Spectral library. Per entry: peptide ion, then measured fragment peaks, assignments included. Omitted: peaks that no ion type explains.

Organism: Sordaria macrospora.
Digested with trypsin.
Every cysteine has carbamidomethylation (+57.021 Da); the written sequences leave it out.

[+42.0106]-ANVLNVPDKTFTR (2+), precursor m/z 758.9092
175.119 3 y1
186.124 5 internal-NV-CO
214.118 3 internal-NV
228.098 49 b2
228.134 4 internal-LN
299.171 38 a3
327.166 79 b3
423.230 4 y3
432.730 1 y7++
440.250 28 b4
524.279 4 y4
554.294 5 b5
645.359 1 y11++
652.378 24 y5
653.361 12 b6
750.390 2 precursor-NH3++
767.399 3 y6
847.422 3 b8-H2O
864.457 100 y7
963.523 23 y8
1060.549 12 y9-NH3
1077.566 59 y9
1173.625 12 y10-NH3
1190.652 51 y10
1289.709 3 y11
How sure: 0.99

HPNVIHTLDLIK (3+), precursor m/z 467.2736
110.072 100 imm(H)
129.102 17 y1-H2O
130.086 20 y1-NH3
147.113 22 y1
235.119 11 b2
311.171 13 internal-PNV
330.166 5 internal-TLD
349.691 7 b6++
373.281 6 y3
448.229 10 b4
543.305 8 b5-H2O
561.313 14 b5
702.439 11 y6
839.499 11 y7
1009.520 38 b9-H2O
1027.533 48 b9
1262.743 9 y11
How sure: 0.99

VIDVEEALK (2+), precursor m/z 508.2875
84.081 4 imm(K-NH3)
86.097 71 imm(L/I)
102.055 4 imm(E)
129.103 8 y1-H2O
130.086 4 y1-NH3
147.113 9 y1
185.165 100 a2
187.108 4 internal-DV-CO
201.124 4 internal-ID-CO
213.160 18 b2
215.102 5 internal-DV
229.119 4 internal-ID
259.093 2 internal-EE
260.197 7 y2
328.187 7 b3
330.129 9 internal-EEA
331.233 9 y3
460.275 6 y4
473.186 9 internal-DVEE
589.318 10 y5
688.388 11 y6
803.415 69 y7
916.507 9 y8
How sure: 0.99

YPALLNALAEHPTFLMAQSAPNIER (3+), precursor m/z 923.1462
233.128 19 a2
261.124 26 b2
282.182 27 internal-PAL
332.161 32 b3
395.267 7 internal-PALL
417.253 18 y3
445.245 11 b4
530.334 5 a5
558.328 7 b5
628.340 39 y5
699.381 19 y6
761.393 5 b14-NH3++
786.413 40 y7
847.928 6 y15-NH3++
914.466 29 y8
968.498 5 y9-NH3
985.507 66 y9
1013.005 5 y18++
1105.540 12 y20++
1116.549 62 y10
1162.092 9 y21++
1176.589 5 b11-NH3
1193.614 9 b11
1229.630 18 y11
1376.695 20 y12
1477.721 8 y13
1574.794 100 y14
1651.892 12 b15
1711.845 10 y15
1712.843 11 y15 isotope
How sure: 0.99